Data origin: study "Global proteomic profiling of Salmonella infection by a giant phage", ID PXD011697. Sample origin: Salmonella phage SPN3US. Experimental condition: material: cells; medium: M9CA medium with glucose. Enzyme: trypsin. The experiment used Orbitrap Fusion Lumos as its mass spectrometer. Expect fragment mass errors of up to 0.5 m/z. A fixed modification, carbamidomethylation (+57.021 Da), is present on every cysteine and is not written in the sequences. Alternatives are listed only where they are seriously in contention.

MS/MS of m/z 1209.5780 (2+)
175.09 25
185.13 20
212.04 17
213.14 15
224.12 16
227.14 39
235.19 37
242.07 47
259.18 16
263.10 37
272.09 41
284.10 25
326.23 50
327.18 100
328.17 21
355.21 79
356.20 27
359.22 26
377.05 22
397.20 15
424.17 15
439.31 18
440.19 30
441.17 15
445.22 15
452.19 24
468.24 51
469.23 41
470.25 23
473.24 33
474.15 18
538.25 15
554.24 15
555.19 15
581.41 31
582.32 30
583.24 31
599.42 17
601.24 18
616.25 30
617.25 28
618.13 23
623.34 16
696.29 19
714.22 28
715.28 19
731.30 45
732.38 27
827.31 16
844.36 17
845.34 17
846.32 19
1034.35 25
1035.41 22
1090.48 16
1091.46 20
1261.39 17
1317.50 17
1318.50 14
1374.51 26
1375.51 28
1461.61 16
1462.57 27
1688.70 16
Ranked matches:
- DFNPSGIILSGGPESTTEE(me)NSPR (prob. 85%)
- DFNPSGIILSGGPESTTE(me)ENSPR (prob. 5%)
Positional isomers that this scan does not fully resolve.
Chemical formula: C102H160N28O40 | Mass error: +2.8 ppm | Explained intensity: 32% | Backbone bonds with an ion: 15 of 22 | Measured neutral mass: 2417.141 Da | Residues the ladder does not order: D1-F2, S5-I7, G12-E14, S15-T16, T17-E18
Annotation (best match): 731.30 [b7]; 272.09 [y2]; 235.19 [a2]; 263.10 [b2]; 473.24 [y4]; 616.25 [y5]; 714.22 [b7-NH3]; 732.38 [b7 iso1]; 359.22 [y3]; 1374.51 [y13]; 175.09 [y1]; 1034.35 [y9]; 377.05 [b3]; 846.32 [y7]; 474.15 [b4]; 601.24 [b6-NH3]; 844.36 [b8]; 1317.50 [y12]; 1461.61 [y14]; 827.31 [b8-NH3]; 1318.50 [y12 iso1]